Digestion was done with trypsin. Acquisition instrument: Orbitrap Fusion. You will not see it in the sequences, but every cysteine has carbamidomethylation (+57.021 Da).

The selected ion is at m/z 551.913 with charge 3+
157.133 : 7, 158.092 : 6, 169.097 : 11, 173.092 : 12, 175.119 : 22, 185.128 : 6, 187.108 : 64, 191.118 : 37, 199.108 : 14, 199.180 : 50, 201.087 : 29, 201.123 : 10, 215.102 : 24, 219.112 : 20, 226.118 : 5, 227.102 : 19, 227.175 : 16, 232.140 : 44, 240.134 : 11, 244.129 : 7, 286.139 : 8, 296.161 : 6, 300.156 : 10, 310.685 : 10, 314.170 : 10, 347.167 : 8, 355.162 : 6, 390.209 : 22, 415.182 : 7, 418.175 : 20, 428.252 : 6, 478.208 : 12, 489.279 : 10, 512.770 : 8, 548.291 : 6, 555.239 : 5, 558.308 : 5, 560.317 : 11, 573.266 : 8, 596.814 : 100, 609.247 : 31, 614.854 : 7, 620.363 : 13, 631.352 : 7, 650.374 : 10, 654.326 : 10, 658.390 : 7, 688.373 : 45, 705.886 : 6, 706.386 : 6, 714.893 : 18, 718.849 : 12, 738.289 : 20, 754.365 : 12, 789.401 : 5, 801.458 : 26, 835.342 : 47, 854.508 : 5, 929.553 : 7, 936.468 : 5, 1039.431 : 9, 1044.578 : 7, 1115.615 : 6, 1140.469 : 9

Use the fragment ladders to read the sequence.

From precursor m/z 551.913 and charge 3+, the neutral mass comes to 1652.717 Da.

y series | from C-terminus | start H2O + H+ (19.018):
y1 175.119: +156.101 = R
y2 232.140: +57.021 = G
y3 347.167: +115.027 = D
y4 478.208: +131.041 = M
y5 609.247: +131.039 = M
y6 738.289: +129.042 = E
y7 835.342: +97.053 = P
y9 1039.431: +204.089 = a gap that could be F + G
y10 1140.469: +101.038 = T
Delta mass, final y ion to intact peptide (MH+): 513.26 = an unread stretch

Reading from the N-terminal end, the b series starts at a proton (1.007):
b2 215.102: +214.095 = a gap that could be D + V
b3 286.139: +71.037 = A
b4 415.182: +129.043 = E

Given the precursor mass, the b ion at 415.182 and the y ion at 1140.469 break bonds that are 99.08 apart: V

Reading, N- to C-terminus: {214.095}AEVT{204.089}PEMMDGR (unresolved stretches are given as masses).

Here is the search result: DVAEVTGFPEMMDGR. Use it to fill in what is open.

214.095: DV, 214.095 by calculation
204.089: GF, 204.090 by calculation
The whole peptide comes to 1652.717 Da, against 1652.717 measured.

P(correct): 99%
Ions assigned: 158.09 [y1-NH3] | 175.12 [y1] | 187.11 [a2] | 215.10 [b2] | 232.14 [y2] | 286.14 [b3] | 300.16 [internal-VAE] | 347.17 [y3] | 415.18 [b4] | 418.18 [y7 2+] | 478.21 [y4] | 609.25 [y5] | 738.29 [y6] | 835.34 [y7] | 1039.43 [y9] | 1140.47 [y10]
Likely co-fragmented peptide: LIEALADKLGAAVGASR, charge 3, m/z 552.32; its peaks: 227.18 [b2] | 390.21 [y4] | 489.28 [y5] | 560.32 [y6] | 631.35 [y7] | 688.37 [y8] | 801.46 [y9] | 929.55 [y10] | 1044.58 [y11] | 1115.62 [y12]